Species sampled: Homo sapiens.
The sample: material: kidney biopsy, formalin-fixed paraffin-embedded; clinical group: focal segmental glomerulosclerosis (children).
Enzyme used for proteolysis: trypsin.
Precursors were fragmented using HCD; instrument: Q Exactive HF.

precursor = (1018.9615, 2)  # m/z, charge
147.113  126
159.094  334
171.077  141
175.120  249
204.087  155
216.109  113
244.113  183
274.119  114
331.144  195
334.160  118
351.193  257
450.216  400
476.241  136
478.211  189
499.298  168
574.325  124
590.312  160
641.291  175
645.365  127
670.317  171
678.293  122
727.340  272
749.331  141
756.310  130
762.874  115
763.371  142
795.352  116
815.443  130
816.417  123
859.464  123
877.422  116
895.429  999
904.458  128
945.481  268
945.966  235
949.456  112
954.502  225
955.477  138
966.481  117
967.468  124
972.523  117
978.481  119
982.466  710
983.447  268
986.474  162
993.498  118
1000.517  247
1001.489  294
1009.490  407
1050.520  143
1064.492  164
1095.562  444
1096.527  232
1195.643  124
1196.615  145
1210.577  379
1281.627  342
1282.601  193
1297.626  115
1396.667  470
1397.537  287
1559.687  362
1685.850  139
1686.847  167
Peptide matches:
- FSGWYDADLSPAGH[Carbamidomethyl]EEAK [85%]
- none of these [15%]
Formula: C91H125N23O31; Calculated mass: 2035.8912 Da; Error: +8.5 ppm; Matched intensity: 43%; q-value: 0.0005; Taxon: Homo sapiens; Order taken from the database: F1-W4, P11-A12, E15-A17
Assigned peaks:
m/z 147.113: y1
m/z 476.241: y4
m/z 670.317: y5
m/z 727.340: y6
m/z 895.429: y8
m/z 982.466: y9
m/z 1095.562: y10
m/z 1210.577: y11
m/z 1281.627: y12
m/z 1396.667: y13
m/z 1559.687: y14
m/z 478.211: b4
m/z 756.310: b6
m/z 877.422: y8-H2O
m/z 274.119: b3-H2O
m/z 450.216: a4
m/z 331.144: internal SGW
m/z 159.094: imm. W